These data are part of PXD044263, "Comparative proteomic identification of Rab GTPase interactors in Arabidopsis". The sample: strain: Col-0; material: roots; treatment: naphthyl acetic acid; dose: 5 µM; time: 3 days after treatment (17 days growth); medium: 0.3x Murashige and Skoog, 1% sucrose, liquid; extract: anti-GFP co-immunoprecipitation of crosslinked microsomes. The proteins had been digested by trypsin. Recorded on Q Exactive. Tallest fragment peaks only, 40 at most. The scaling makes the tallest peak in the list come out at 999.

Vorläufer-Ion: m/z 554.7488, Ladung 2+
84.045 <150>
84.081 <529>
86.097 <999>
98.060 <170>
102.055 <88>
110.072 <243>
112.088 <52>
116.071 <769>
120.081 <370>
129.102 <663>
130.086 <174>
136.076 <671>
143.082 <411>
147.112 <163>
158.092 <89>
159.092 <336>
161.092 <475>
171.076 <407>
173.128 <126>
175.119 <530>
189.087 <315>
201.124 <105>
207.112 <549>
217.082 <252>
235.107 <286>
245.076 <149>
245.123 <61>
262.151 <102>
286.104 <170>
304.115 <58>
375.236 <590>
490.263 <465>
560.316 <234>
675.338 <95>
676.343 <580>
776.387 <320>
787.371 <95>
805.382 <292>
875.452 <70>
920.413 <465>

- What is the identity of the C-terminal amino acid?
  Arginine, symbol R.

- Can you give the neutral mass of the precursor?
  1107.483 Da, which is the difference m/z − 1.00728 multiplied by 2.

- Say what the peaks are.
  84.045 -> imm(E-H2O), 86.097 -> imm(L/I), 102.055 -> imm(E), 112.088 -> imm(R-NH3), 158.092 -> y1-NH3+, 159.092 -> imm(W), 161.092 -> a2+, 171.076 -> b2-H2O+, 173.128 -> int. LS-CO, 175.119 -> y1+, 189.087 -> b2+, 201.124 -> int. LS, 217.082 -> int. TD, 245.076 -> int. DE, 245.123 -> y2-NH3+, 262.151 -> y2+, 286.104 -> b3-H2O+, 304.115 -> b3+, 375.236 -> y3+, 490.263 -> y4+, 676.343 -> y5+, 787.371 -> y6-H2O+, 805.382 -> y6+, 920.413 -> y7+

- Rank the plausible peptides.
  STDEWDLSR, high, 99%

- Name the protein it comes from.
  Cycloeucalenol cycloisomerase (CPI1, Q9M643), residues 227 to 235 (other genes whose proteins hold it: 1).

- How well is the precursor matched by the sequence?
  The calculated m/z is 554.7489, so the error is -0.2 ppm.

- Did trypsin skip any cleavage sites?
  None present.